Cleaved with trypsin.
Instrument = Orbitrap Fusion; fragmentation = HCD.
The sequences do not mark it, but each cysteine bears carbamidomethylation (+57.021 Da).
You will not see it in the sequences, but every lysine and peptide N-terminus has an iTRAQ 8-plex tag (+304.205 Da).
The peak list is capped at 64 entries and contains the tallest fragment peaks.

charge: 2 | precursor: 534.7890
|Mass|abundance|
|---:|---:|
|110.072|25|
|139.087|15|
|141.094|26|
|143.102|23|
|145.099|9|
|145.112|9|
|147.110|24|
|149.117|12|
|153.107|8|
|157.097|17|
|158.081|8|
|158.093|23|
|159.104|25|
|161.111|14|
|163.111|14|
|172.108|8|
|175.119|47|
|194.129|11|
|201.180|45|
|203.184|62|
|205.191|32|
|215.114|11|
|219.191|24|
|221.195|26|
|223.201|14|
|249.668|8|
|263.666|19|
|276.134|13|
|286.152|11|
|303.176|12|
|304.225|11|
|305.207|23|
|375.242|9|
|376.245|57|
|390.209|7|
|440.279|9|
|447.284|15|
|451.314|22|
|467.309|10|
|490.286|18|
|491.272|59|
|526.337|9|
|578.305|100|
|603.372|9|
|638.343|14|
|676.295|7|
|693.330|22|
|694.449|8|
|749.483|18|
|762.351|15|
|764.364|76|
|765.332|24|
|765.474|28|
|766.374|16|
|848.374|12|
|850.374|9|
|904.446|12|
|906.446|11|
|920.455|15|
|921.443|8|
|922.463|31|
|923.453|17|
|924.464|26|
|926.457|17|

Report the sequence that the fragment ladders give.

At charge 2+, a precursor m/z of 534.7890 gives a neutral mass of 1067.563 Da.

y ladder, read from the C-terminal end, beginning with water plus a proton (19.018):
y1 175.119: +156.101 = R
y? 303.176: +128.057 = a gap that may be Q, or A + G (this step gives no order)
y? 578.305: +275.129 = a gap that may be F + Q (this step gives no order)
y? 693.330: +115.025 = D
Gap from the last y ion to MH+: 375.24 = A with the terminal +304.21

In the b series, reading runs from the N-terminus and begins at a proton (1.007):
b1 376.245: +375.238 = A with the terminal +304.21
b2 491.272: +115.027 = D
b3 638.343: +147.071 = F

Across the two ladders, b 638.343 to the complement of y 303.176: 128.06 = Q

These steps get as far as ADFQ[128.057]R, leaving the gaps open.

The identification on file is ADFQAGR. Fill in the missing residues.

128.057: AG, 128.059 by calculation
Calculated mass 1067.567 Da; observed 1067.563 Da.

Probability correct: 95%
Labelled peaks:
m/z 578.31: y5
m/z 491.27: b2
m/z 376.25: b1
m/z 175.12: y1
m/z 158.09: y1-NH3
m/z 693.33: y6
m/z 638.34: b3
m/z 303.18: y3
m/z 286.15: y3-NH3
m/z 215.11: y2-NH3
m/z 676.30: y6-NH3